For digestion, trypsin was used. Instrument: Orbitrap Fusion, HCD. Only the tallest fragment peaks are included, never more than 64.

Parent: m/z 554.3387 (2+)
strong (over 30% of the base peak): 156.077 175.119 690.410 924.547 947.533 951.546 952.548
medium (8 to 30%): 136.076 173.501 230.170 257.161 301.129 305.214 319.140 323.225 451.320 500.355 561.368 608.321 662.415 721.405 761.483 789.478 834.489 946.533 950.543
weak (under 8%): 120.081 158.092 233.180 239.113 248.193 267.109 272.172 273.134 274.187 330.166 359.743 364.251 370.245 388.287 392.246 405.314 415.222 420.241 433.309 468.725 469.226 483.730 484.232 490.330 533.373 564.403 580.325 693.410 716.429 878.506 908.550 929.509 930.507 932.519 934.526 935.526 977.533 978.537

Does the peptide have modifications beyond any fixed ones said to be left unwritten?
Yes. Modification list: a TMTpro tag on the N-terminus.

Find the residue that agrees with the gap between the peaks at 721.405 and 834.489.
Measured gap 113.084 versus residue mass 113.084: a match to leucine or isoleucine (L/I).

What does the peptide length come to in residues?
A total of 7 residues.

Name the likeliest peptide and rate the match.
[TMTpro]-SSELLVR
ID confidence: 98%

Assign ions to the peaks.
y1-NH3 at 158.092; y1 at 175.119; y2-NH3 at 257.161; y2 at 274.187; intact tag at 305.214; internal-SEL at 330.166; a1 at 364.251; y3-NH3 at 370.245; b1 at 392.246; y4 at 500.355; a3 at 580.325; b3 at 608.321; a4 at 693.410; y6 at 716.429; b4 at 721.405; b5 at 834.489

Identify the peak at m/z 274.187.
The m/z 274.187 peak is y2, meaning the last 2 residues (VR), charge 1+.